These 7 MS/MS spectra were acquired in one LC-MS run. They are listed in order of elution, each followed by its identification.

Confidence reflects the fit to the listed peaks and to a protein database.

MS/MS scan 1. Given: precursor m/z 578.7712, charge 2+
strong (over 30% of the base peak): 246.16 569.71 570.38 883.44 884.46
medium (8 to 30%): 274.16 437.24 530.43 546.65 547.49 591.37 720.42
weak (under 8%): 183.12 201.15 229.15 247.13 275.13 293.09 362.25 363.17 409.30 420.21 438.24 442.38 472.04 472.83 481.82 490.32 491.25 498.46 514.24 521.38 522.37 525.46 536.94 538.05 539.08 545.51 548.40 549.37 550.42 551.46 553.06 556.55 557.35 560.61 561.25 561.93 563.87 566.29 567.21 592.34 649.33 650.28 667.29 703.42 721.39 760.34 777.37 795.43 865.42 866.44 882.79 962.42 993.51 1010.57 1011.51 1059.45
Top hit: C[+57.0215]IYETQSQK, 99%
Monoisotopic mass: 1155.5230 Da
Bonds covered: 6 of 8
Neutral mass: 1155.528 Da
Annotated peaks:
  246.16 a2
  274.16 b2
  362.25 y3
  363.17 y3 iso1
  437.24 b3
  438.24 b3 iso1
  442.38 y7++
  490.32 y4
  491.25 y4 iso1
  566.29 b4
  567.21 b4 iso1
  569.71 p-H2O++
  591.37 y5
  592.34 y5 iso1
  667.29 b5
  720.42 y6
  721.39 y6 iso1
  777.37 b6-H2O
  795.43 b6
  883.44 y7
  884.46 y7 iso1
  1010.57 b8
  1011.51 b8 iso1

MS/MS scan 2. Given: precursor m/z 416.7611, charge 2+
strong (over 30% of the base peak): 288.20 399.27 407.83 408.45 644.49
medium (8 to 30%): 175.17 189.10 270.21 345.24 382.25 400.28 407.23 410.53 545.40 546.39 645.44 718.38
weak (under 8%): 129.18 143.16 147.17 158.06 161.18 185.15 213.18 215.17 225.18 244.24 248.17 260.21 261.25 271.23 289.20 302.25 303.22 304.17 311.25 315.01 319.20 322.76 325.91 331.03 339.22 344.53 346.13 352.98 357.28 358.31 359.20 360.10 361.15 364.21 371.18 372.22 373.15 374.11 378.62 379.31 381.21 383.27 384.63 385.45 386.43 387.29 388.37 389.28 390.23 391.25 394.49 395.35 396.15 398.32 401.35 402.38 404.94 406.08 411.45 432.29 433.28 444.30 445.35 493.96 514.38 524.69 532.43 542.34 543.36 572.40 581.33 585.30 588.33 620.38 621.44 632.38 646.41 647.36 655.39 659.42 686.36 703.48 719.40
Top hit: STVIIATK, 99%
Monoisotopic mass: 831.5066 Da
Bonds covered: 6 of 7
Neutral mass: 831.508 Da
Annotated peaks:
  129.18 y1-H2O
  161.18 a2
  189.10 b2
  248.17 y2
  270.21 b3-H2O
  288.20 b3
  319.20 y3
  407.83 p-H2O++
  432.29 y4
  433.28 y4 iso1
  514.38 b5
  545.40 y5
  546.39 y5 iso1
  585.30 b6
  644.49 y6
  645.44 y6 iso1
  686.36 b7

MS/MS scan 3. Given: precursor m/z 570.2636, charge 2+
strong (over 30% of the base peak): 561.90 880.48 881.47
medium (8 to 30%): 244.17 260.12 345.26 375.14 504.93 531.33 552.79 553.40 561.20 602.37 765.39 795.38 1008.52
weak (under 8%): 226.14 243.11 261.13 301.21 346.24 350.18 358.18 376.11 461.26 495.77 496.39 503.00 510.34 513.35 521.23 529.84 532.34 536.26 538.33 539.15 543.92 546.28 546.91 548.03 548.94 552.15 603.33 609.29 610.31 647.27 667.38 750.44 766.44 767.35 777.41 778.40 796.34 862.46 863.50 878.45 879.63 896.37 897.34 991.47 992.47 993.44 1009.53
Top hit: MQDYAWTPK, 99%
Monoisotopic mass: 1138.5117 Da
Bonds covered: 7 of 8
Neutral mass: 1138.513 Da
Annotated peaks:
  226.14 y2-H2O
  243.11 b2-NH3
  244.17 y2
  260.12 b2
  345.26 y3
  375.14 b3
  376.11 b3 iso1
  495.77 y8-H2O++
  504.93 y8++
  510.34 a4
  531.33 y4
  532.34 y4 iso1
  538.33 b4
  539.15 b4 iso1
  561.20 p-H2O++
  602.37 y5
  603.33 y5 iso1
  609.29 b5
  610.31 b5 iso1
  765.39 y6
  766.44 y6 iso1
  795.38 b6
  796.34 b6 iso1
  862.46 y7-H2O
  878.45 b7-H2O
  880.48 y7
  881.47 y7 iso1
  896.37 b7
  897.34 b7 iso1
  991.47 y8-NH3
  992.47 y8-NH3 iso1
  1008.52 y8
  1009.53 y8 iso1

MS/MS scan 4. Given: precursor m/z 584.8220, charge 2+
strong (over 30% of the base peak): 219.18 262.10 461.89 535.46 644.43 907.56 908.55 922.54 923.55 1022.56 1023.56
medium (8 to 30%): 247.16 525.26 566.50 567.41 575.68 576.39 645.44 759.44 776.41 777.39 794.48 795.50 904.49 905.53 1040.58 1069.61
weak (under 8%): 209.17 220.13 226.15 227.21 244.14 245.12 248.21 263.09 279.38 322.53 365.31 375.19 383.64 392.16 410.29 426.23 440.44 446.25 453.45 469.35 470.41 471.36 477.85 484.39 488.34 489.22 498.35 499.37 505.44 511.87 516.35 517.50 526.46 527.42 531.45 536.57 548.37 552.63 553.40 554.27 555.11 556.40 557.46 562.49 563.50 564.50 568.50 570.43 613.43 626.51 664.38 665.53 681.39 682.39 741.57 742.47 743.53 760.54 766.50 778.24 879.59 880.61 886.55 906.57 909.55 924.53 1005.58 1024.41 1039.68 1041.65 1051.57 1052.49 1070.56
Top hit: VFYDRLIDK, 99%
Monoisotopic mass: 1167.6288 Da
Bonds covered: 8 of 8
Neutral mass: 1167.629 Da
Annotated peaks:
  219.18 a2
  244.14 y2-H2O
  247.16 b2
  262.10 y2
  375.19 y3
  410.29 b3
  461.89 y7++
  488.34 y4
  489.22 y4 iso1
  525.26 b4
  535.46 y8++
  575.68 p-H2O++
  626.51 y5-H2O
  644.43 y5
  645.44 y5 iso1
  681.39 b5
  682.39 b5 iso1
  759.44 y6
  760.54 y6 iso1
  766.50 a6
  776.41 b6-H2O
  794.48 b6
  795.50 b6 iso1
  904.49 y7-H2O
  907.56 b7
  908.55 b7 iso1
  922.54 y7
  923.55 y7 iso1
  1022.56 b8
  1023.56 b8 iso1
  1051.57 y8-H2O
  1069.61 y8
  1070.56 y8 iso1

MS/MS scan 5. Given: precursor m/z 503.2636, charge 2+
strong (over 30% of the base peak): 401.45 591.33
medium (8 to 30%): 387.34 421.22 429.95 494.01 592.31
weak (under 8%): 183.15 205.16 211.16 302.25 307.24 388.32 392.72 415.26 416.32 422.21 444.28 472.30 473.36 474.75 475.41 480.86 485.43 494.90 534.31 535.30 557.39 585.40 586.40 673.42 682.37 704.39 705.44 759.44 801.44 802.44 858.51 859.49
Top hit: FGPIGLNC[+57.0215]K, 99%
Monoisotopic mass: 1004.5113 Da
Bonds covered: 8 of 8
Neutral mass: 1004.513 Da
Annotated peaks:
  205.16 b2
  302.25 b3
  307.24 y2
  387.34 a4
  401.45 y7++
  415.26 b4
  416.32 b4 iso1
  421.22 y3
  422.21 y3 iso1
  429.95 y8++
  472.30 b5
  473.36 b5 iso1
  494.01 p-H2O++
  534.31 y4
  535.30 y4 iso1
  585.40 b6
  586.40 b6 iso1
  591.33 y5
  592.31 y5 iso1
  704.39 y6
  705.44 y6 iso1
  801.44 y7
  802.44 y7 iso1
  858.51 y8
  859.49 b8

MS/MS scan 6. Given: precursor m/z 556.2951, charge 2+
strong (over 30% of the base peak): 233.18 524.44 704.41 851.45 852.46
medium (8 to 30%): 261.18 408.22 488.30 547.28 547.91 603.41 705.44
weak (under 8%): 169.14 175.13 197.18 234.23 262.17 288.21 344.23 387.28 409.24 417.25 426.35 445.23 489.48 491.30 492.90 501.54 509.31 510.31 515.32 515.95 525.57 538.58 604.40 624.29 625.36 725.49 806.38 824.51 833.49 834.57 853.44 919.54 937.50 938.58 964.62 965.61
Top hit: M[+15.9949]IFTDTVIR, 99%
Monoisotopic mass: 1110.5743 Da
Bonds covered: 7 of 8
Neutral mass: 1110.576 Da
Annotated peaks:
  175.13 y1
  233.18 a2
  261.18 b2
  288.21 y2
  387.28 y3
  408.22 b3
  409.24 b3 iso1
  488.30 y4
  489.48 y4 iso1
  491.30 b4-H2O
  509.31 b4
  510.31 b4 iso1
  547.28 p-H2O++
  603.41 y5
  604.40 y5 iso1
  624.29 b5
  625.36 b5 iso1
  704.41 y6
  705.44 y6 iso1
  806.38 b7-H2O
  824.51 b7
  833.49 y7-H2O
  834.57 y7-H2O iso1
  851.45 y7
  852.46 y7 iso1
  919.54 b8-H2O
  937.50 b8
  938.58 b8 iso1

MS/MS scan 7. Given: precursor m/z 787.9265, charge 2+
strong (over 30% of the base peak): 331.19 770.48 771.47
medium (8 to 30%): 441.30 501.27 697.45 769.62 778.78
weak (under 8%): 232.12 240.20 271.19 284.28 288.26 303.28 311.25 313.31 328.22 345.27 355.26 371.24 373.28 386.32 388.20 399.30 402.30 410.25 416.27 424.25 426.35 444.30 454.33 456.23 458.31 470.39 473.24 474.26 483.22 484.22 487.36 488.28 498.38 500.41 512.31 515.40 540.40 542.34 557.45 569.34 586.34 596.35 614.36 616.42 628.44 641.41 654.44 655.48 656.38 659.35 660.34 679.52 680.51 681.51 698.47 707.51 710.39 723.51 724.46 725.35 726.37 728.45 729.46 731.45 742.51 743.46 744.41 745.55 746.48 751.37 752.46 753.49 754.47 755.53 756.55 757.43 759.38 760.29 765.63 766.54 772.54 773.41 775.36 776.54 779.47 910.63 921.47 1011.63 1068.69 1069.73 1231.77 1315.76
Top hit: VDEYGTQQPIALLK, 90%
Monoisotopic mass: 1573.8352 Da
Bonds covered: 8 of 13
Neutral mass: 1573.838 Da
Annotated peaks:
  355.26 y3-H2O
  373.28 y3
  444.30 y4
  540.40 y5-NH3
  557.45 y5
  654.44 y6
  655.48 y6 iso1
  775.36 b7-H2O
  778.78 p-H2O++
  910.63 y8
  921.47 b8
  1068.69 y10
  1069.73 y10 iso1
  1231.77 y11
  1315.76 b12

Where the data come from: Experimental condition: run type: standard; material: synthetic tryptic peptide pool. MS/MS on Orbitrap Fusion ETD, fragmentation by CID. Expect fragment mass errors of up to 0.5 m/z. No biological sample was used; the peptides were synthesised.